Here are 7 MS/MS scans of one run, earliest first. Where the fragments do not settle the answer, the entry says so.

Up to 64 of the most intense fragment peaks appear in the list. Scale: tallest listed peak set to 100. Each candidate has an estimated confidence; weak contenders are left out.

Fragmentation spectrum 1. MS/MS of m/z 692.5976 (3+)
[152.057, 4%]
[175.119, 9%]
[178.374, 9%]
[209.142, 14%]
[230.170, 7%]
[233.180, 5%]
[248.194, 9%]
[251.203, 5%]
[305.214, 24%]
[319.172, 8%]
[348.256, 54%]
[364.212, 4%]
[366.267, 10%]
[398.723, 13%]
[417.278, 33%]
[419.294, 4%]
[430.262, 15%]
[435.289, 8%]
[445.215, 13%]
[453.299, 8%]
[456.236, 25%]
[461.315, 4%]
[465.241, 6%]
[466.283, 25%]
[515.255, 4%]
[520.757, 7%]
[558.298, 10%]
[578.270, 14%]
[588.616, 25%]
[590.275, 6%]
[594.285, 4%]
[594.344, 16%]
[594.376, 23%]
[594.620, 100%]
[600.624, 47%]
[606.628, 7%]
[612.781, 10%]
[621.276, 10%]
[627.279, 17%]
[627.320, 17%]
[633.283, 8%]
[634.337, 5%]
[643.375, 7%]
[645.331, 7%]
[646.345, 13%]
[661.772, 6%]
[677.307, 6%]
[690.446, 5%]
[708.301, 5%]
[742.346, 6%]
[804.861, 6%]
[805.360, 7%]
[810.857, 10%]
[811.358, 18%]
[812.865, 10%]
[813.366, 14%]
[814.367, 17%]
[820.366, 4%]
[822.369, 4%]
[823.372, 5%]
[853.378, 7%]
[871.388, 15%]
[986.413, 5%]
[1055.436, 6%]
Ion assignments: -
Call: unknown

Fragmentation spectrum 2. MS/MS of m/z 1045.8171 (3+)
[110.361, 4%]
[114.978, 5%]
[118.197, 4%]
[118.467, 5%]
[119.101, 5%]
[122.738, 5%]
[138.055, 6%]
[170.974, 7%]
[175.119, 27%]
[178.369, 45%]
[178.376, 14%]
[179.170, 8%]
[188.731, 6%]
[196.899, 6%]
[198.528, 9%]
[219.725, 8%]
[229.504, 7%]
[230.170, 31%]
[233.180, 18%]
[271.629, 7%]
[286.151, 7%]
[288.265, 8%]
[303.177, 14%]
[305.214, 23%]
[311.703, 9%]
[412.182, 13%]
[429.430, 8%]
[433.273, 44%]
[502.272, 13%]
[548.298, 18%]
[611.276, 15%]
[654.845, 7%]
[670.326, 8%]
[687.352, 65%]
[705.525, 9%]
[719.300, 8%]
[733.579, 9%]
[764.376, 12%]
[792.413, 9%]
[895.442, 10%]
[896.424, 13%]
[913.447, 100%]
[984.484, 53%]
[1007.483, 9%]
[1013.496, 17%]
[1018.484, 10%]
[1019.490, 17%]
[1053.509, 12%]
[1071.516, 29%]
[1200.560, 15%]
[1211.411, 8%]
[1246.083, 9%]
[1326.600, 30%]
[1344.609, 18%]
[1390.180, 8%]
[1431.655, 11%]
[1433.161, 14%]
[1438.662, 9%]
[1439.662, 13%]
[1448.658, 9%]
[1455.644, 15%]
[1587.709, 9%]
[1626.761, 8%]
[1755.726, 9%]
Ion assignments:
175.12 → y1 +R
303.18 → y2 +Q
502.27 → y4 +AQ
687.35 → y6 +GQ
913.45 → y8 +PE
984.48 → y9 +A
1071.52 → y10 +S
1200.56 → y11 +E
1344.61 → y13 +GS
1587.71 → y15 +NE
433.27 → b1 +(+304.21)-Q
896.42 → b10²⁺
286.15 → y2-NH3
670.33 → y6-NH3
895.44 → y8-H2O
1053.51 → y10-H2O
1326.60 → y13-H2O
1455.64 → y14-H2O
1246.08 → y21-H3PO4²⁺
1018.48 → b7-H3PO4
412.18 → internal PEGQ
611.28 → internal PEGQAQ
305.21 → whole tag
Call: (+304.21)-QNS(+79.97)ESGEK(+304.21)NEGSESAPEGQAQQR
P(correct): 0.50
Also possible: (+304.21)-QNSES(+79.97)GEK(+304.21)NEGSESAPEGQAQQR 0.45

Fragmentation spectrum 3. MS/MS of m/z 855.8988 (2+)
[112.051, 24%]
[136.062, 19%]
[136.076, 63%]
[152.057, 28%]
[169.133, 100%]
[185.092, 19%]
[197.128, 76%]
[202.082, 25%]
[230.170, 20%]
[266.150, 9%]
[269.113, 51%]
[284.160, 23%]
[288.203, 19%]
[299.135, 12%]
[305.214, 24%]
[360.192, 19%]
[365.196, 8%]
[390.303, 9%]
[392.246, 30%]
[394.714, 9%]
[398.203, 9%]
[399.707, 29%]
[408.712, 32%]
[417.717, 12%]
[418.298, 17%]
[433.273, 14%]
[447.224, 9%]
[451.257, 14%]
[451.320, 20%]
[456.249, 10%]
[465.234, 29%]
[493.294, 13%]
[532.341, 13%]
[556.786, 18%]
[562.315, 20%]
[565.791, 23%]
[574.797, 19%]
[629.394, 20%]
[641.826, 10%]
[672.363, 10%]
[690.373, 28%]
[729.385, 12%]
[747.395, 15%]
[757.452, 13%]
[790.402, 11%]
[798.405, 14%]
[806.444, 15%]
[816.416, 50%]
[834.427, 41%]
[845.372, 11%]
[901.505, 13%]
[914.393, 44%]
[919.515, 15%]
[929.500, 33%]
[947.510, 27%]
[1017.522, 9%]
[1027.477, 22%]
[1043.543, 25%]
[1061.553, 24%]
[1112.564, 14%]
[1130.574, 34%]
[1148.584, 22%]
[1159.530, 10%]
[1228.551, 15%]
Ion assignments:
269.11 → y2 +YS
465.23 → y4 +PV
392.25 → b1 +(+304.21)-S
493.29 → b2 +T
845.37 → b5 +S(+79.97)QG
1159.53 → b8 +SIN
447.22 → y4-H2O
562.32 → b3-H3PO4
690.37 → b4-H3PO4
747.40 → b5-H3PO4
834.43 → b6-H3PO4
914.39 → b6-H2O
947.51 → b7-H3PO4
1027.48 → b7-H2O
1061.55 → b8-H3PO4
1148.58 → b9-H3PO4
1228.55 → b9-H2O
266.15 → internal SPV-H2O
284.16 → internal SPV
299.14 → internal NSP
360.19 → internal PVY
398.20 → internal NSPV
136.08 → immonium Y
305.21 → whole tag
Call: (+304.21)-STS(+79.97)QGSINSPVYS
P(correct): 0.98

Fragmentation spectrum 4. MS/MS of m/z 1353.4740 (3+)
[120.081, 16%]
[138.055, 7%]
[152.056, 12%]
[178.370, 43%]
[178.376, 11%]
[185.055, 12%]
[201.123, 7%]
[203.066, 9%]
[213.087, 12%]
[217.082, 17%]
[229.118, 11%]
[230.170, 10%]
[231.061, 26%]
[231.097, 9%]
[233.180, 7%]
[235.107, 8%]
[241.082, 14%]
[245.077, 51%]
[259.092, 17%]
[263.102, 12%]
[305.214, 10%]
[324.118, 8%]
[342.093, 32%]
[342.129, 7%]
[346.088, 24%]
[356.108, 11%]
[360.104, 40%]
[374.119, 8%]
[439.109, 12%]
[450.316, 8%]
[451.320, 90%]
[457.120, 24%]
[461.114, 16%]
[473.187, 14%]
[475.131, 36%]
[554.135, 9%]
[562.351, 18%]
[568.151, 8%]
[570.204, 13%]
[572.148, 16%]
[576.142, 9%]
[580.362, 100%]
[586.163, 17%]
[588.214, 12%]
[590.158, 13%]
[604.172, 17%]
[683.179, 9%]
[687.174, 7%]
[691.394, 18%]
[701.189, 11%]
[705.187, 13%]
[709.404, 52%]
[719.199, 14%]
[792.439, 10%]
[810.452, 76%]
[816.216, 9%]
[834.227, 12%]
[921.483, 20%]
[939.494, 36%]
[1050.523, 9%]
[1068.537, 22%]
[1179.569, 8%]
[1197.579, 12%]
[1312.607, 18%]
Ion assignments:
451.32 → y1 +K(+304.21)
580.36 → y2 +E
709.40 → y3 +E
810.45 → y4 +T
939.49 → y5 +E
1068.54 → y6 +E
1197.58 → y7 +E
1312.61 → y8 +D
229.12 → b2 +LD
473.19 → b4 +ED
588.21 → b5 +D
562.35 → y2-H2O
691.39 → y3-H2O
792.44 → y4-H2O
921.48 → y5-H2O
1050.52 → y6-H2O
1179.57 → y7-H2O
570.20 → b5-H2O
201.12 → a2
203.07 → internal DD-CO
213.09 → internal ET-H2O
217.08 → internal DE-CO
231.06 → internal DD
231.10 → internal ET
235.11 → internal DF-CO
241.08 → internal EE-H2O
245.08 → internal DE
259.09 → internal EE
263.10 → internal DF
342.09 → internal DED-H2O
346.09 → internal DDD
356.11 → internal DEE-H2O
360.10 → internal DED
374.12 → internal DEE
461.11 → internal DDDD
475.13 → internal DEDD
120.08 → immonium F
305.21 → whole tag
Call: LDEDDEDDDEDDEDDEDDDDDDFDEEETEEK(+304.21)
P(correct): 0.90

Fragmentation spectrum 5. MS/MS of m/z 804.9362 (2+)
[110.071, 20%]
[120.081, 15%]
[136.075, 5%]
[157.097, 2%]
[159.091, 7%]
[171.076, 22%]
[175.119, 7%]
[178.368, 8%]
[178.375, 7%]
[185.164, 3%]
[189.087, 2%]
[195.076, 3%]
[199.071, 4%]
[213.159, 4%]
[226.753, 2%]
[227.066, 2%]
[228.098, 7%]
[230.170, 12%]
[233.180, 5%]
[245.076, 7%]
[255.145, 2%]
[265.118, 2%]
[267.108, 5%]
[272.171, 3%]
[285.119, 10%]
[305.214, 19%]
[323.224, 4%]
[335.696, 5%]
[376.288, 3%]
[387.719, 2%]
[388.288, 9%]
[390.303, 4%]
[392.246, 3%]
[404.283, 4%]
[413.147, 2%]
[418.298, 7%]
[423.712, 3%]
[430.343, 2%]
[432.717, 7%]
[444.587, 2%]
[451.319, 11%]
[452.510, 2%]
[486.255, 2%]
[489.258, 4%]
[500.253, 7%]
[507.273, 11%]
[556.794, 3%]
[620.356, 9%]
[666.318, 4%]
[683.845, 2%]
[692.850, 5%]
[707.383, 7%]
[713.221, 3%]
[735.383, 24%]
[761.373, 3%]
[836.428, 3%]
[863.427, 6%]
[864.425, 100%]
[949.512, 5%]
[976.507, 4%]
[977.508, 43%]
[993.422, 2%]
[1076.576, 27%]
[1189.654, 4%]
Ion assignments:
392.25 → b1 +(+304.21)-S
507.27 → b2 +D
620.36 → b3 +I
735.38 → b4 +D
864.43 → b5 +E
977.51 → b6 +I
1076.58 → b7 +V
1189.65 → b8 +L
189.09 → y2-H2O
489.26 → b2-H2O
836.43 → a5
949.51 → a6
157.10 → internal VG
185.16 → internal IV-CO
213.16 → internal IV
227.07 → internal DE-H2O
245.08 → internal DE
305.21 → whole tag
Call: (+304.21)-SDIDEIVLVGGST
P(correct): 0.99

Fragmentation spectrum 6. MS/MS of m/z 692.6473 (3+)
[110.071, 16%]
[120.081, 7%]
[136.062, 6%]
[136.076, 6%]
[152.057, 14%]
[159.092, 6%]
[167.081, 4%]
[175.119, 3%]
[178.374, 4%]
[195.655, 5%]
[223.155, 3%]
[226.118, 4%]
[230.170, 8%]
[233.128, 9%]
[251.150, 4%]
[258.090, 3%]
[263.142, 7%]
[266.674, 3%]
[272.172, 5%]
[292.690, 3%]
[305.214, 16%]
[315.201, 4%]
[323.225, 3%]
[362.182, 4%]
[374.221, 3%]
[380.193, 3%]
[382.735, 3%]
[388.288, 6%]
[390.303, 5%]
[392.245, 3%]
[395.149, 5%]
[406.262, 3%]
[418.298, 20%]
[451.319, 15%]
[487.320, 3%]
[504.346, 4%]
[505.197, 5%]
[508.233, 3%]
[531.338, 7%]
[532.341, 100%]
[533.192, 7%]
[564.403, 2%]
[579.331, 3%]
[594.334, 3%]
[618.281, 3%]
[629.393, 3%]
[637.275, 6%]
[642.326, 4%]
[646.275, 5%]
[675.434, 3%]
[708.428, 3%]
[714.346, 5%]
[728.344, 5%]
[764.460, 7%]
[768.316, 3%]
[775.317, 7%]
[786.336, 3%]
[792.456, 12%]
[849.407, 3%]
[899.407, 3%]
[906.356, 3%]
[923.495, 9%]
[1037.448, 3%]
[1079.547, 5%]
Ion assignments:
263.14 → y2 +MI
642.33 → y5 +HIE
899.41 → y7 +PC(+57.02)
418.30 → b1 +(+304.21)-I
532.34 → b2 +N
629.39 → b3 +P
792.46 → b4 +Y
923.50 → b5 +M
786.34 → b10²⁺
1079.55 → b7-H3PO4
390.30 → a1
504.35 → a2
764.46 → a4
223.16 → internal HI-CO
251.15 → internal HI
258.09 → internal PC(+57.02)
362.18 → internal HIE-H2O
380.19 → internal HIE
395.15 → internal PC(+57.02)H
508.23 → internal PC(+57.02)HI
637.28 → internal PC(+57.02)HIE
768.32 → internal PC(+57.02)HIEM
110.07 → immonium H
136.08 → immonium Y
305.21 → whole tag
Call: (+304.21)-INPYMSS(+79.97)PC(+57.02)HIEMI
P(correct): 0.80
Also possible: (+304.21)-INPYMS(+79.97)SPC(+57.02)HIEMI 0.20

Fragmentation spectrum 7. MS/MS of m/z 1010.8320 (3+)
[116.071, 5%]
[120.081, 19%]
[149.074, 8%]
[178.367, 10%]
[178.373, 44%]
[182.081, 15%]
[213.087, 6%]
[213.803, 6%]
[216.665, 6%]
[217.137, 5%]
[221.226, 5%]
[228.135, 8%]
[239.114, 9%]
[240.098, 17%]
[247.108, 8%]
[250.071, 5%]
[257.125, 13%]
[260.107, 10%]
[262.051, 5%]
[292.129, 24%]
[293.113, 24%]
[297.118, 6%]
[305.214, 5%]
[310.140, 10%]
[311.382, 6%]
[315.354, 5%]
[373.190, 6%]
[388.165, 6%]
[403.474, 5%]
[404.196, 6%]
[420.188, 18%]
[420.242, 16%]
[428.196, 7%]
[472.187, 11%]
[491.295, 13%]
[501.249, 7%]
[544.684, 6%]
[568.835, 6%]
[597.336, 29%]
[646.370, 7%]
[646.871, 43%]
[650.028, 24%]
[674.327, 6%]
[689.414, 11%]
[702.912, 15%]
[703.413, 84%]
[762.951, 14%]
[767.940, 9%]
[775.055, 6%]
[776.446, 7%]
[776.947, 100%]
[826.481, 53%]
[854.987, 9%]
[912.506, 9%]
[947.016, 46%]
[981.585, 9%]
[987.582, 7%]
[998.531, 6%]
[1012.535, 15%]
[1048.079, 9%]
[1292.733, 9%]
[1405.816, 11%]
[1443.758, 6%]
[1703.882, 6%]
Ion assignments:
182.08 → y1 +Y
310.14 → y2 +Q
420.24 → b1 +(+304.21)-D
981.59 → b3 +K(+304.21)E
491.30 → b3²⁺
597.34 → b5²⁺ +PD
1292.73 → b6 +V
646.87 → b6²⁺
1405.82 → b7 +L
703.41 → b7²⁺
776.95 → b8²⁺ +F
826.48 → b9²⁺ +V
854.99 → b10²⁺ +G
912.51 → b11²⁺ +D
292.13 → y2-H2O
293.11 → y2-NH3
420.19 → y3-H2O
767.94 → b8-H2O²⁺
947.02 → b12-H3PO4²⁺
1012.54 → b13-H3PO4²⁺
213.09 → internal PD
228.14 → internal VQ
257.13 → internal QQ
260.11 → internal MQ
373.19 → internal QLM
388.17 → internal MQQ
501.25 → internal QLMQ
120.08 → immonium F
305.21 → whole tag
Call: (+304.21)-DK(+304.21)EPDVLFVGDS(+79.97)MVQLMQQY
P(correct): 0.99

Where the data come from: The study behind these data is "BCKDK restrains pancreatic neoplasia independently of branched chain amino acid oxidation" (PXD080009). The biological source of the sample is Mus musculus. The sample: material: pancreas tissue; extract: phosphopeptide enrichment (Fe-NTA). Proteolytic enzyme: trypsin. Spectra were acquired by HCD fragmentation; the instrument was Orbitrap Fusion Lumos.